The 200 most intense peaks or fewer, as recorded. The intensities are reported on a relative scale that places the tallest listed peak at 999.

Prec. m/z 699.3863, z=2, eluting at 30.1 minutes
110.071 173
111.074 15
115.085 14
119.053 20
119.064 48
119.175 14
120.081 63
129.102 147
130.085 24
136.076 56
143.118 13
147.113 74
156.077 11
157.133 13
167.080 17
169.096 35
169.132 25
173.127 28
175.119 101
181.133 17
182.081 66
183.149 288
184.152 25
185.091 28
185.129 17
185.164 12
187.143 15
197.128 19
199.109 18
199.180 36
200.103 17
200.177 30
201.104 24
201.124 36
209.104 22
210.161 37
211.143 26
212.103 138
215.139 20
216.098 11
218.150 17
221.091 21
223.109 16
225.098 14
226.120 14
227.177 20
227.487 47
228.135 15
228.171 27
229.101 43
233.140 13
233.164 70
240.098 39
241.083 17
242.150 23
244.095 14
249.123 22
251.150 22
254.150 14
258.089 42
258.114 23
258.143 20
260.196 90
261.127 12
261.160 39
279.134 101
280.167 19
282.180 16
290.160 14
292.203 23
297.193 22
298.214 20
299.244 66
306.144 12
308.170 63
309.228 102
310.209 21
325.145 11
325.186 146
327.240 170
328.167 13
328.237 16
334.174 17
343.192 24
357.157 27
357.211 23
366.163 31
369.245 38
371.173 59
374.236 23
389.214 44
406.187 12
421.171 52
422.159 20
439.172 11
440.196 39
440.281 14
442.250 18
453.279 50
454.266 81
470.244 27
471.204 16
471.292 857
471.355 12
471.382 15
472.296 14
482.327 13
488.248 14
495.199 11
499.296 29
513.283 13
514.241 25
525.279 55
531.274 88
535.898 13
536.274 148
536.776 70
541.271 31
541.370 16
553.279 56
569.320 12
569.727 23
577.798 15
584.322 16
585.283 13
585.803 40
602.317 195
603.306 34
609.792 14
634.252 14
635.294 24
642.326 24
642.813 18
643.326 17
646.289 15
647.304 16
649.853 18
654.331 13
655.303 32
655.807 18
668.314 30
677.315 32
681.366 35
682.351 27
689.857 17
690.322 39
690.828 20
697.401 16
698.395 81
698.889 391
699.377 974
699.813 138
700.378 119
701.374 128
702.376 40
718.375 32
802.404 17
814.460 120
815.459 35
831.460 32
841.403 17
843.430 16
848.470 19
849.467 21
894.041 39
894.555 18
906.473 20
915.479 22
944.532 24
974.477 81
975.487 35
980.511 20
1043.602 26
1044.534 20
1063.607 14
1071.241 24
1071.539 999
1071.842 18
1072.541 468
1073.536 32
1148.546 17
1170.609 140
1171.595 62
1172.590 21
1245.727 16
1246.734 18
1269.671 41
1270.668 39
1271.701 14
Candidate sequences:
1. KVVPC(+57.02)LVAPMAGR | secure, 99%
Elemental formula: C61H108N18O15S2 | Share of listed intensity explained: 33%
Identified fragments: y1 175.119; a2 200.177; b2-H2O 210.161; b2-NH3 211.143; b2 228.171; a3 299.244; b3-H2O 309.228; b3-NH3 310.209; b3 327.240; VPC(+57.02) internal 357.157; PC(+57.02)L internal 371.173; VPC(+57.02)L internal 470.244; y5-NH3 514.241; y5 531.274; y10(2+) 536.274; y10(2+) 13C 536.776; b5 584.322; y6-NH3 585.283; y11(2+) 585.803; y6 602.317; b6 697.401; y7 701.374; y7 13C 702.376; y8 814.460; y8 13C 815.459; y9 974.477; y9 13C 975.487; y10 1071.539; y10 13C 1072.541; y10 13C2 1073.536; y11 1170.609; y12 1269.671; y12 13C 1270.668

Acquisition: The sample is from Bos taurus. Conditions of this sample: strain: Holstein; material: rumen epithelium. Digestion: trypsin. Peptides were fragmented with HCD and the spectra were recorded on Q Exactive HF.